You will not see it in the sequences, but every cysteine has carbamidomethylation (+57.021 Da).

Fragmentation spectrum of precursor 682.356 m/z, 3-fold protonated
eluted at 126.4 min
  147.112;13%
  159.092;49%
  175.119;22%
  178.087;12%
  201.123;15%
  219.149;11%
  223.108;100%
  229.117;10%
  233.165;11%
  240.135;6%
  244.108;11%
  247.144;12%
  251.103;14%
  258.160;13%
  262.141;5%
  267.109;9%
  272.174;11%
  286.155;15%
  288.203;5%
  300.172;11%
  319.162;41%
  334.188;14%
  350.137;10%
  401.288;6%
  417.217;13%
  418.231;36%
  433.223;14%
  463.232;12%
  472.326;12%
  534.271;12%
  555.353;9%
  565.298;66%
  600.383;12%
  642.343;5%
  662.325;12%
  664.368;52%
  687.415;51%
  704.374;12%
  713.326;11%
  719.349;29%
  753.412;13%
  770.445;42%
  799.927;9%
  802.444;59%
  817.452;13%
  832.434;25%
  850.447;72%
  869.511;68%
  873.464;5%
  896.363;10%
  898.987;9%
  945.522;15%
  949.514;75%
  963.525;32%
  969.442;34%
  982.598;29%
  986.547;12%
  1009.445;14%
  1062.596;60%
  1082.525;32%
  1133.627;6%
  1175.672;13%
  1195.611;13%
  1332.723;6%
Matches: {"SYPVHEAQGLIWVFVGDK": "secure, 99%"}
Modified residues: none; Chemical formula: C97H141N23O26; Calculated mass: 2044.0418 Da; Intensity explained: 54%; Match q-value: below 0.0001; Order taken from the database: S1-Y2, P3-V4, H5-E6, A7-Q8
Peak annotations: 147.112 (y1), 159.092 (imm. W), 219.149 (int. VF-CO), 223.108 (a2), 247.144 (int. VF), 251.103 (b2), 258.160 (int. WV-CO), 262.141 (y2), 267.109 (int. HE), 272.174 (int. IW-CO), 286.155 (int. WV), 300.172 (int. IW), 319.162 (y3), 334.188 (int. PVH), 417.217 (y7-NH3^2), 418.231 (y4), 433.223 (int. WVF), 463.232 (int. PVHE), 534.271 (int. PVHEA), 565.298 (y5), 662.325 (int. PVHEAQ), 664.368 (y6), 713.326 (b6), 799.927 (y14^2), 832.434 (y7-H2O), 850.447 (y7), 945.522 (y8-H2O), 963.525 (y8), 969.442 (b9), 1082.525 (b10), 1133.627 (y10), 1195.611 (b11), 1332.723 (y12)

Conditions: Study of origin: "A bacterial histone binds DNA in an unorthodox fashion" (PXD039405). Conditions of this sample: organism: Bdellovibrio bacteriovorus; material: cells; extract: whole cell extract; method: Q Exactive, HCD, 120 min gradient. Protein digestion was performed with trypsin. The peptide ions were fragmented by HCD.